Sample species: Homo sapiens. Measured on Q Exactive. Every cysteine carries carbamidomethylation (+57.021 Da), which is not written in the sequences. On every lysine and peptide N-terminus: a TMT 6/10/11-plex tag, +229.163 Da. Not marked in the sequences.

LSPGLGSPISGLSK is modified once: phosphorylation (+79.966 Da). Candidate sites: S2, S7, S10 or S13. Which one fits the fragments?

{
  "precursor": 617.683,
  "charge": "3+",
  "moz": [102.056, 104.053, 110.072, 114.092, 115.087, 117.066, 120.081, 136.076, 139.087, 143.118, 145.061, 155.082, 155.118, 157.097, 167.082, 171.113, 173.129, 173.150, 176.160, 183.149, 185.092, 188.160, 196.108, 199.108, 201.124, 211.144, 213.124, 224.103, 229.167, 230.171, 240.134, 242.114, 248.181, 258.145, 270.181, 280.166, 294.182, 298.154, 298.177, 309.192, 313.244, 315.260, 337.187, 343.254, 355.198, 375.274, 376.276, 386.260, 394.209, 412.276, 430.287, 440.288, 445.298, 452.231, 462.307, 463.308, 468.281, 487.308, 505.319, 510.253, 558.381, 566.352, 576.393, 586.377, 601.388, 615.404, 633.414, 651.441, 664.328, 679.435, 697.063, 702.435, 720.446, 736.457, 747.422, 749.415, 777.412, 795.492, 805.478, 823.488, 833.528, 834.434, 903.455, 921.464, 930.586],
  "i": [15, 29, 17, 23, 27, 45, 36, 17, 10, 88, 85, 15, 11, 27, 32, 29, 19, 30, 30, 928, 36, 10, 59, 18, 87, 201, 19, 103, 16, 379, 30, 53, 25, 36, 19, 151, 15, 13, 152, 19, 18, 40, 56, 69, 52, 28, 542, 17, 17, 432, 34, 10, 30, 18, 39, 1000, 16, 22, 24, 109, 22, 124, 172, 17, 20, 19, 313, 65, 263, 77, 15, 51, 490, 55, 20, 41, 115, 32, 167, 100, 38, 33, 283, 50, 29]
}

Position of the modification: S2. Written out: LS[Phospho]PGLGSPISGLSK. The site that agrees with b2 at 510.253, b4 at 664.328 and b5 at 777.412 is S2 and not S7. The signal assigned to b4 at 664.328, y5 at 720.446 and b5 at 777.412 is compatible with S2 and not with S10. y2 at 463.308, y4 at 633.414 and y5 at 720.446 can be explained by S2 but not by S13.

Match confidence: 99%
Peak labels:
* 117.066 = internal-GS-CO
* 143.118 = internal-GL-CO
* 145.061 = internal-GS
* 155.082 = internal-PG
* 157.097 = internal-SP-CO
* 167.082 = internal-SP-H2O
* 171.113 = internal-GL
* 173.129 = internal-IS-CO
* 183.149 = internal-PI-CO
* 185.092 = internal-SP
* 201.124 = internal-IS
* 211.144 = internal-PI
* 224.103 = internal-GSP-H2O
* 230.171 = cleaved tag
* 240.134 = internal-LGS-H2O
* 242.114 = internal-GSP
* 258.145 = internal-LGS
* 280.166 = internal-SPI-H2O
* 298.177 = internal-SPI
* 315.260 = a1
* 343.254 = b1
* 355.198 = internal-LGSP
* 376.276 = y1
* 412.276 = b2-H3PO4
* 445.298 = y2-H2O
* 463.308 = y2
* 468.281 = internal-PISGL
* 510.253 = b2
* 558.381 = y3-H2O
* 566.352 = b4-H3PO4
* 576.393 = y3
* 615.404 = y4-H2O
* 633.414 = y4
* 664.328 = b4
* 679.435 = b5-H3PO4
* 702.435 = y5-H2O
* 720.446 = y5
* 736.457 = b6-H3PO4
* 749.415 = a5
* 777.412 = b5
* 823.488 = b7-H3PO4
* 833.528 = y6
* 834.434 = b6
* 903.455 = b7-H2O
* 921.464 = b7
* 930.586 = y7